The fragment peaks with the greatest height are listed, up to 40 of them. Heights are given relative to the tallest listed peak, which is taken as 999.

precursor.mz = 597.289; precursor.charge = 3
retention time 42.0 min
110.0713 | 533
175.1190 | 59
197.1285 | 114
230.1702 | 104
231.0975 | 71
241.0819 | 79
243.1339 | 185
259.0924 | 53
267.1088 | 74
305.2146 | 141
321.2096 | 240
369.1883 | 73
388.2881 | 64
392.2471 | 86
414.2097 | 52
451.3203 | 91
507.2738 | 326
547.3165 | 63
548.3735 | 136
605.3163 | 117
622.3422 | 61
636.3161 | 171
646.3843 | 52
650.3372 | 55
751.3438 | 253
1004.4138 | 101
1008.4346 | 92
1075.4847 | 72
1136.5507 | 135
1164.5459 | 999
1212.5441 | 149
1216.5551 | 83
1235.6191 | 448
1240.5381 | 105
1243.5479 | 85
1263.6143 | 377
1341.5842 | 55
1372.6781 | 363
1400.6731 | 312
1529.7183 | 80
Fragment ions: b1 (392.25) | b2 (507.27) | b3 (636.32) | b4 (751.34) | b7 (1164.55) | b8 (1263.61) | b9 (1400.67) | b10 (1529.72) | y2-H2O (243.13) | a7 (1136.55) | a8 (1235.62) | a9 (1372.68) | EE-CO internal (231.10) | EE-H2O internal (241.08) | EE internal (259.09) | HE internal (267.11) | QER internal (414.21) | immonium H (110.07) | intact tag (305.21)
Matches:
  [TMTpro]-SDEDQERVHEEL (99%)
Matched intensity: 71%
Backbone bonds with an ion: 8 of 11
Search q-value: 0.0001
Measured neutral mass: 1788.845 Da

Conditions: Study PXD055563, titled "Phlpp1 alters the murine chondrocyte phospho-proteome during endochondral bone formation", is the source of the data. The sample derives from Mus musculus. Recorded for this sample: material: chondrocytes; extract: total protein (unenriched); fraction: 08. The protease used was trypsin. Instrument: Orbitrap Fusion Lumos.